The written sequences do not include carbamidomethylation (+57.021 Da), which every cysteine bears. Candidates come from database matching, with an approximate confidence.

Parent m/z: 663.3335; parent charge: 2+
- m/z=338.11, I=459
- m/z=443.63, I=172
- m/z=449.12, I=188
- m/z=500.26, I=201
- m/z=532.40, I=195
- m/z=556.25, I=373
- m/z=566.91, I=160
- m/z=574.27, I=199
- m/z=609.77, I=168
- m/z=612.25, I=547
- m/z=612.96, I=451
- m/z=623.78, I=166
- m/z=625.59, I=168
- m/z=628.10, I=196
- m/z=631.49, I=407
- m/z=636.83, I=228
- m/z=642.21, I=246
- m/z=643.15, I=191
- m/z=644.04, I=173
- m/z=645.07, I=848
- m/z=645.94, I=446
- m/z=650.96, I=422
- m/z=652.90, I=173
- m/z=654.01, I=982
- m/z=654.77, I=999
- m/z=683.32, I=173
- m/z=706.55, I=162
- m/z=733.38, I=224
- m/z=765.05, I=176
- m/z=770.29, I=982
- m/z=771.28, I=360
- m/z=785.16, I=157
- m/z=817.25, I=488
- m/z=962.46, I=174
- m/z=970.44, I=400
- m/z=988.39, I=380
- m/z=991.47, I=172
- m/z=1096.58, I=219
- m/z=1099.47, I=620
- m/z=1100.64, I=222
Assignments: 338.11 is y2, 556.25 is b5, 654.77 is p-H2O++, 683.32 is y5, 770.29 is y6, 771.28 is y6 isotope, 970.44 is y8, 988.39 is b9, 1099.47 is y9, 1100.64 is y9 isotope
Proposed sequence: LLESLSETDYR (prob. 99%)
Precursor mass error: +1.0 ppm | Intensity explained: 36% | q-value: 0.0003

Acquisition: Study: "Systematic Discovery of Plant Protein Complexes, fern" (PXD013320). Biological source: Ceratopteris richardii. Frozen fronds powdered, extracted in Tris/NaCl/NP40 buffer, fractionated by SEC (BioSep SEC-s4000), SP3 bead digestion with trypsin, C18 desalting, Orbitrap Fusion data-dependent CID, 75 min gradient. Sample conditions: run type: fraction series; material: frond extract; extract: native extract, size exclusion chromatography. Digestion protease: trypsin. Instrument | Orbitrap Fusion. Expect fragment mass errors of up to 0.5 m/z.